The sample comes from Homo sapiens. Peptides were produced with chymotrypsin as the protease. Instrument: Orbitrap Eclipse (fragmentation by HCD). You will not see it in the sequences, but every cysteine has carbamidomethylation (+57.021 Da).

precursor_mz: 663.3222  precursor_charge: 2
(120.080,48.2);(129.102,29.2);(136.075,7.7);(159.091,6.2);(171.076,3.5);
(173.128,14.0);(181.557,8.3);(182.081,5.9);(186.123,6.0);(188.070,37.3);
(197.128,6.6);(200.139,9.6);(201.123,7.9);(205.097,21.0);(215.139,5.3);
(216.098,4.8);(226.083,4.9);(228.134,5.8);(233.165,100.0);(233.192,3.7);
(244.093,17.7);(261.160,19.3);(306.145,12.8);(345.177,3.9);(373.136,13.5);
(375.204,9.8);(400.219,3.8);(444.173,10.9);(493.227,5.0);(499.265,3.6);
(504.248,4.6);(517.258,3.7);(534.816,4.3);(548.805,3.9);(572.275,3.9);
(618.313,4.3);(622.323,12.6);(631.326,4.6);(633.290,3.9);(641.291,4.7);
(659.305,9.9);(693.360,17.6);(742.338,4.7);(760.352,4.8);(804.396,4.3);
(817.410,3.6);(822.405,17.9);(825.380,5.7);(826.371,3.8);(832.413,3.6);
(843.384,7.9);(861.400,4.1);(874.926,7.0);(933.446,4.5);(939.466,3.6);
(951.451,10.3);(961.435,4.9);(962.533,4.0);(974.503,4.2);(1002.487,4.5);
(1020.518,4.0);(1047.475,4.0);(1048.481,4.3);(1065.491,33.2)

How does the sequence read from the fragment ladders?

Precursor at m/z 663.3222 and 2+, hence neutral mass 1324.630 Da.

y fragments, read from the C-terminus, starting with one water and one proton (19.018):
y1 205.097: +186.079 = W
y2 306.145: +101.048 = T
y? 622.323: +316.178 = residues left unassigned
y? 693.360: +71.037 = A
y? 822.405: +129.045 = E
y? 951.451: +129.046 = E
y? 1065.491: +114.040 = N
Final y -> MH+: 260.15 = perhaps F + L/I (order unknown)

Series: b; read from: N-terminus; start: a proton (1.007):
b2 261.160: +260.153 = perhaps F + L/I (order unknown)
b3 375.204: +114.044 = N
b4 504.248: +129.044 = E
b5 633.290: +129.042 = E
b7 832.413: +199.123 = perhaps A + K (order unknown)

Joining the ladders at b 832.413 and y 622.323: 128.09 = K
Joining the ladders at b 832.413 and y 306.145: 188.09 = perhaps S + T (order unknown)

Together the steps give [gap 260.153]NEEAK[gap 188.09]TW, with each open stretch written as its mass.

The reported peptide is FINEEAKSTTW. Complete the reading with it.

Gap 260.153 -> FI (260.152)
Gap 188.09 -> ST (188.080)
Total: 1324.630 Da calculated, 1324.630 Da from the precursor.

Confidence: 99%
Explained peaks: 120.080 is imm(F), 159.091 is imm(W), 200.139 is internal AK, 205.097 is y1, 216.098 is internal NE-CO, 226.083 is internal NE-H2O, 228.134 is internal IN, 233.165 is a2, 244.093 is internal NE, 261.160 is b2, 306.145 is y2, 373.136 is internal NEE, 375.204 is b3, 444.173 is internal NEEA, 504.248 is b4, 622.323 is y5, 633.290 is b5, 693.360 is y6, 804.396 is y7-H2O, 822.405 is y7, 832.413 is b7, 933.446 is y8-H2O, 951.451 is y8, 1002.487 is b9-H2O, 1020.518 is b9, 1047.475 is y9-H2O, 1048.481 is y9-H2O iso1, 1065.491 is y9